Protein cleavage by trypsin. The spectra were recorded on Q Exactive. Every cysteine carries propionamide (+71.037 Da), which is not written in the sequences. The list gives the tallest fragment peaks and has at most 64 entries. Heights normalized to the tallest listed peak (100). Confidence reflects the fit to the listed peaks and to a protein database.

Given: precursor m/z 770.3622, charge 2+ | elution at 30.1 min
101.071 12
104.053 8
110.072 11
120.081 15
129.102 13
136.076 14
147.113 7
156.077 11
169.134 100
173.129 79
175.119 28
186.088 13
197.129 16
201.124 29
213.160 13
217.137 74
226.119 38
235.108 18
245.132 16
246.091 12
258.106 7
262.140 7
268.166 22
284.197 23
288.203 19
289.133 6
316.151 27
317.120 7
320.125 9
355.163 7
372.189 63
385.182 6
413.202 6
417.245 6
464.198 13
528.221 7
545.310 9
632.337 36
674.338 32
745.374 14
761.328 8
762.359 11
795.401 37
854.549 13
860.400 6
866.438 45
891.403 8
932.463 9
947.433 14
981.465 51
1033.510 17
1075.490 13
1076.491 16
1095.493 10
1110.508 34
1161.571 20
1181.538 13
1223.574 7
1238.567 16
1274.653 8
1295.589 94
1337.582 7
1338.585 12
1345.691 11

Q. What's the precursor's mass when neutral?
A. With 1.00728 as the proton mass, (m/z − 1.00728) × 2 = 1538.710 Da.

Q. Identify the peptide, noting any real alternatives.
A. LMGGAEDAYSQELR
Chance of being right: 0.99
Runners-up: n/a

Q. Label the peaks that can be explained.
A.
m/z 175.119: y1
m/z 288.203: y2
m/z 417.245: y3
m/z 545.310: y4
m/z 632.337: y5
m/z 795.401: y6
m/z 866.438: y7
m/z 981.465: y8
m/z 1110.508: y9
m/z 1181.538: y10
m/z 1238.567: y11
m/z 1295.589: y12
m/z 245.132: b2
m/z 217.137: a2
m/z 186.088: int. GGA
m/z 246.091: int. MGG
m/z 101.071: Imm-Q
m/z 104.053: Imm-M
m/z 136.076: Imm-Y

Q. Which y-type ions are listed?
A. y1, y2, y3, y4, y5, y6, y7, y8, y9, y10, y11 and y12.

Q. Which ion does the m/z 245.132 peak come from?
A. m/z 245.132 is identified as b2, representing the first 2 residues (LM), charge 1+.

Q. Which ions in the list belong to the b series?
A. b2.

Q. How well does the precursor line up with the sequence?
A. The theoretical value, m/z 770.3590, yields a relative error of +4.1 ppm.